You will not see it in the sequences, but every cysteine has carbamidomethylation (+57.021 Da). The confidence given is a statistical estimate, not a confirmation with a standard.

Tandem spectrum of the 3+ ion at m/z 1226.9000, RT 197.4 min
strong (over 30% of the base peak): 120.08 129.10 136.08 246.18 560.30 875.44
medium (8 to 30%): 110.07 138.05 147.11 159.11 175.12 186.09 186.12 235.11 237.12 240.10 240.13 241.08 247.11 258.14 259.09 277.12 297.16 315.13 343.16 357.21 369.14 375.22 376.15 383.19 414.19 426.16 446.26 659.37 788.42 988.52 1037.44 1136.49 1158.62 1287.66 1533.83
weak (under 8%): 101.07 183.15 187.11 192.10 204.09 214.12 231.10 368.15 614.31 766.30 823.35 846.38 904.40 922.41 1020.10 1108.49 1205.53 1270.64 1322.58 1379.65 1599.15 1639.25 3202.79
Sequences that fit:
  YTEEGKDVDVSVYDFEEEQQEGLLSEVNAEKV picked at isotope +1 (85%)
  another sequence or form (15%)
Modified residues: none
Explained intensity: 67%
Backbone bonds with an ion: 14 of 31
Species: Homo sapiens
Neutral mass: 3677.678 Da (M+1 peak)
Interpreted peaks: {"246.18": "y2", "375.22": "y3", "446.26": "y4", "560.30": "y5", "659.37": "y6", "788.42": "y7", "875.44": "y8", "988.52": "y9", "1158.62": "y11", "1287.66": "y12", "823.35": "b7", "922.41": "b8", "1037.44": "b9", "1136.49": "b10", "357.21": "y3-H2O", "1270.64": "y12-NH3", "247.11": "b2-H2O", "376.15": "b3-H2O", "904.40": "b8-H2O", "1205.53": "b11-H2O", "237.12": "a2", "159.11": "VS-CO internal", "186.09": "NA internal", "186.12": "GK internal", "187.11": "VS internal", "214.12": "VN internal", "231.10": "TE internal", "240.13": "EK-H2O internal", "241.08": "EE-H2O internal", "258.14": "EK internal", "259.09": "EE internal", "277.12": "FE internal", "315.13": "QEG internal", "343.16": "EVN internal", "414.19": "EVNA internal", "101.07": "Imm-Q", "120.08": "Imm-F", "136.08": "Imm-Y"}

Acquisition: Biological source: Homo sapiens. These are HCD spectra.